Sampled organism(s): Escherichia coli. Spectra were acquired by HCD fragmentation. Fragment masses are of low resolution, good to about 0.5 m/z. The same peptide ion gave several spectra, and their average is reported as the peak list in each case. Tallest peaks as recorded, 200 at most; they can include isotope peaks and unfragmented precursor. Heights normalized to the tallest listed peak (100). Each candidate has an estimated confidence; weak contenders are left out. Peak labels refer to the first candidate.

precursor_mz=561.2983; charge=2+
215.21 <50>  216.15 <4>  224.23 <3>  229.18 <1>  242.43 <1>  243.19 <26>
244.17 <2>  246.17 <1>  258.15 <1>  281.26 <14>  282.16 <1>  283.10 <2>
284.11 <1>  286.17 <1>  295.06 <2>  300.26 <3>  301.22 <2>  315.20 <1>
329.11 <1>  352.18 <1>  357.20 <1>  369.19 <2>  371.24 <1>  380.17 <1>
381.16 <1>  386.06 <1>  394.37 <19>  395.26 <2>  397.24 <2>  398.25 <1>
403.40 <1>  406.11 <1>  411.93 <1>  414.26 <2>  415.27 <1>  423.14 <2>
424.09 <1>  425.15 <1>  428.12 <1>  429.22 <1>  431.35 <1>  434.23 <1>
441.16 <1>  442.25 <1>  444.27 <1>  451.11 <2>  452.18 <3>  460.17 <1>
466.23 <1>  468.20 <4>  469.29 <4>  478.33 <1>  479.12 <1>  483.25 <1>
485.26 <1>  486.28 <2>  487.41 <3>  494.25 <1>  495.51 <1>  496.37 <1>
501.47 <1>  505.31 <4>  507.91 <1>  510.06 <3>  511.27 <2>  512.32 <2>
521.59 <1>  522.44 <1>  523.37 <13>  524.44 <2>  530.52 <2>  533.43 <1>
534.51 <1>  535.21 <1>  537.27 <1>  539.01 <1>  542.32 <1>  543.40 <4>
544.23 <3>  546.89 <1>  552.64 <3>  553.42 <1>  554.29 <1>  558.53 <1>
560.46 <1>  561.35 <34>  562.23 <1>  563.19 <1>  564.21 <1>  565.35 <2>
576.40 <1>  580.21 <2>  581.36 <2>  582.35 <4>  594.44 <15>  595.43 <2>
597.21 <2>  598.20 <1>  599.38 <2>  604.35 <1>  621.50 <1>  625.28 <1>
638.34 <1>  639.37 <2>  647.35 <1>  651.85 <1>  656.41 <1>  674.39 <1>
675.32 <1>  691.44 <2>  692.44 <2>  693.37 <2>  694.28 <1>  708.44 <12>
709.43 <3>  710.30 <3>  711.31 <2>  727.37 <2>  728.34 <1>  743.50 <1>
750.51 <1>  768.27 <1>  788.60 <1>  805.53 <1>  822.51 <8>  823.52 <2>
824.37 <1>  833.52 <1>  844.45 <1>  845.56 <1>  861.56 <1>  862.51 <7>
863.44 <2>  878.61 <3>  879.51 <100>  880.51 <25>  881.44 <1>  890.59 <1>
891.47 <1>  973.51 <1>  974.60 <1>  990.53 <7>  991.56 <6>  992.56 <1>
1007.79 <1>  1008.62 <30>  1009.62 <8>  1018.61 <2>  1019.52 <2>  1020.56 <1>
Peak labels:
y4+ 394.37
y5+ +E 523.37
y6+ +A 594.44
y7+ +N 708.44
y8+ +N 822.51
y9+ +G 879.51
y10+ +E 1008.62
b2+ +LE 243.19
b3+ +G 300.26
y5-H2O+ 505.31
y7-NH3+ 691.44
y9-NH3+ 862.51
y10-H2O+ 990.53
b4-NH3+ 397.24
b6-NH3+ 582.35
b7-H2O+ 710.30
a2+ 215.21
y4+ isotope 395.26
y5+ isotope 524.44
y6+ isotope 595.43
y7+ isotope 709.43
y8+ isotope 823.52
y9-NH3+ isotope 863.44
y9+ isotope 880.51
y10+ isotope 1009.62
Proposed peptide: LEGNNAEL[Label:13C(6)]GAK (confident, 99%)
Modifications: a heavy SILAC label on L8
Formula: C40[13C]6H78N14O18
Monoisotopic mass: 1120.5820 Da
Intensity explained: 62%
Species: Escherichia coli